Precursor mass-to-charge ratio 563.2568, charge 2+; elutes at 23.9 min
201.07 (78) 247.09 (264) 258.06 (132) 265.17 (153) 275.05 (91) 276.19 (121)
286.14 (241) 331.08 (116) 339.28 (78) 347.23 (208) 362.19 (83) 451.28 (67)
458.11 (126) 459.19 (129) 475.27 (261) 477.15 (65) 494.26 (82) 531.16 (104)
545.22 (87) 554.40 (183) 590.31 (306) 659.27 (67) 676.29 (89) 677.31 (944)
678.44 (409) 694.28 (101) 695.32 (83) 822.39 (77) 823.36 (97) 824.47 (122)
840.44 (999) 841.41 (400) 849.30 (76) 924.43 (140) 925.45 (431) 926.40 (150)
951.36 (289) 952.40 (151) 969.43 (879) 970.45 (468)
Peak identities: 276.19 (y2+) | 347.23 (y3+) | 475.27 (y4+) | 590.31 (y5+) | 677.31 (y6+) | 339.28 (y6++) | 840.44 (y7+) | 969.43 (y8+) | 286.14 (b3+) | 659.27 (y6-H2O+) | 823.36 (y7-NH3+) | 258.06 (a3+ or y2-H2O+) | 951.36 (y8-H2O+ or a9+) | 554.40 (prec-H2O++) | 678.44 (y6+ isotope) | 841.41 (y7+ isotope) | 970.45 (y8+ isotope)
Proposed peptides: {"GVEYSDQAEK": "firm"}
Modifications: none | Theoretical neutral mass: 1124.4986 Da | Intensity explained: 68% | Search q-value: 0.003 | Neutral mass: 1124.499 Da | Specificity: one end was not made by the enzyme

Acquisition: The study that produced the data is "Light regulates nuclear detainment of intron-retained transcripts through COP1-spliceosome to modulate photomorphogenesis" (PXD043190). The biological source of the sample is Arabidopsis thaliana. Recorded for this sample: genotype: DCS5 overexpression (YFP tag); treatment: immunoprecipitation bait DCS5 (YFP tag). Proteins were cut into peptides with trypsin. Tandem mass spectra were obtained on Orbitrap Fusion by means of HCD fragmentation. Fragment tolerance: 0.5 m/z.